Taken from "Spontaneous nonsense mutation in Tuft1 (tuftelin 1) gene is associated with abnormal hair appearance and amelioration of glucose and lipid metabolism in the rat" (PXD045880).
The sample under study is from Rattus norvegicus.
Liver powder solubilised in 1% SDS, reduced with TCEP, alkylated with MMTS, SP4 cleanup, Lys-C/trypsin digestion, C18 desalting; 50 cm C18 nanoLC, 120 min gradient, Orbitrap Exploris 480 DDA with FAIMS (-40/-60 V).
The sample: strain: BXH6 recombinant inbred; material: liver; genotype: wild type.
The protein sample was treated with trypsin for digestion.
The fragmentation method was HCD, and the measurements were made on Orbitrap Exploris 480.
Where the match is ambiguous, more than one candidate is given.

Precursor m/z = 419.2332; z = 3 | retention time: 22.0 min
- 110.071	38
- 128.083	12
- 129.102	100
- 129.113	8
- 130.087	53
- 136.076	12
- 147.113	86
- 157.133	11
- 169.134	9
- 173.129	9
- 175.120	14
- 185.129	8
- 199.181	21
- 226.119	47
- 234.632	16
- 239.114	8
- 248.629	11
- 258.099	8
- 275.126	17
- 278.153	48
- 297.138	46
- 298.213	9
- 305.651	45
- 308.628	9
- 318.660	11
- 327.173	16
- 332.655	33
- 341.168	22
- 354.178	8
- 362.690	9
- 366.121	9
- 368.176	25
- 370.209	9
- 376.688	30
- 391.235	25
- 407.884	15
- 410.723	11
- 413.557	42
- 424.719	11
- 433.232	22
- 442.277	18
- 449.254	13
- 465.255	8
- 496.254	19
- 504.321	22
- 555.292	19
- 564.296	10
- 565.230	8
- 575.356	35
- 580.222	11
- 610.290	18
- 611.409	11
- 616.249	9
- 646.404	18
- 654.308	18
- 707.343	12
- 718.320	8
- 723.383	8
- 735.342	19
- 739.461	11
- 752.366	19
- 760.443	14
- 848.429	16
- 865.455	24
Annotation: {"129.102": "y1-18", "147.113": "y1", "130.087": "y1-17", "278.153": "y2", "297.138": "b5-17^2", "305.651": "b5^2", "413.557": "precursor-17^3", "110.071": "Imm-H", "575.356": "y5", "332.655": "b6-17^2", "376.688": "b7^2", "391.235": "y3", "368.176": "b7-17^2", "865.455": "b8", "504.321": "y4", "433.232": "b8^2", "341.168": "b6^2", "496.254": "b4", "555.292": "b10^2", "735.342": "b7-17", "752.366": "b7", "646.404": "y6", "610.290": "b5", "848.429": "b8-17", "760.443": "y7", "449.254": "y8^2", "157.133": "int(AI-28)", "248.629": "b4^2", "424.719": "b8-17^2", "564.296": "y10^2", "298.213": "int(AII)", "370.209": "int(NAAI)", "239.114": "int(TH)", "185.129": "int(AI)"}
Best hit: KETHNAAIIMK - 99%
Precursor mass error: +1.9 ppm | Share of listed intensity explained: 71% | Backbone bonds with an ion: 9 of 10 | Protein: Glia maturation factor beta (Gmfb, Q63228) | Position in protein: 25-35 | Precursor neutral mass: 1254.678 Da | Residues whose order the peaks leave open: E2-T3